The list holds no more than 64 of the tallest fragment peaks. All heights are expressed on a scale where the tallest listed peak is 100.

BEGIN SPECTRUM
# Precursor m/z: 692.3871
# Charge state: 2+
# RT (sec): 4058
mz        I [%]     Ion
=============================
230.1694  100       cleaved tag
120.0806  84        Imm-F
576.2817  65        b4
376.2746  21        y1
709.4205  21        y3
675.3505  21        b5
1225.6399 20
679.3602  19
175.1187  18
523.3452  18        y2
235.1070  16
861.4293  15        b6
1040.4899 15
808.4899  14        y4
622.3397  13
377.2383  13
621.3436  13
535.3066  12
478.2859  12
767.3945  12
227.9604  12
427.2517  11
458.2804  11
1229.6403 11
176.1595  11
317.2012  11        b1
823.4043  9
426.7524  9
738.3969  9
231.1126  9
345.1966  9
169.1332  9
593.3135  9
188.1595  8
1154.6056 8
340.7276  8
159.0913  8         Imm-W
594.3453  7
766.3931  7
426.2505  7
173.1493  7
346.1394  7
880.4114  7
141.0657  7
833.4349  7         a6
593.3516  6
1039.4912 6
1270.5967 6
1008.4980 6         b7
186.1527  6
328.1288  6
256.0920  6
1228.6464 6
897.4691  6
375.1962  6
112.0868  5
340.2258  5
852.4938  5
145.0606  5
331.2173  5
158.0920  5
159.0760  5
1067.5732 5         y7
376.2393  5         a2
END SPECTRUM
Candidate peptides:
* [TMT6plex]-SSGDVWFK[TMT6plex] - confident, 99%
Modifications: a TMT 6/10/11-plex tag on the N-terminus and a TMT 6/10/11-plex tag on K8
Formula: C59[13C]8H100N12[15N]2O17
Calculated monoisotopic mass: 1382.7600 Da
Precursor error: -0.3 ppm
Matched intensity: 47%
Backbone bonds with an ion: 5 of 7
Source protein: Ubiquitin carboxyl-terminal hydrolase (Usp14, Q9VKZ8)
Protein's organism: Drosophila melanogaster
Order taken from the database: S2-D4

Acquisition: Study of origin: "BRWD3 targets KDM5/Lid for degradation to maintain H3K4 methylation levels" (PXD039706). The sample material stems from Drosophila melanogaster. Sample details: material: embryos; time: 18-24 h after egg laying; extract: anti-HA immunoprecipitation; mixed conditions: BRWD3-HA IP and Oregon-R control IP, 3 replicates each. The proteins were cleaved with trypsin. Spectra were acquired by HCD fragmentation; the instrument was Orbitrap Fusion.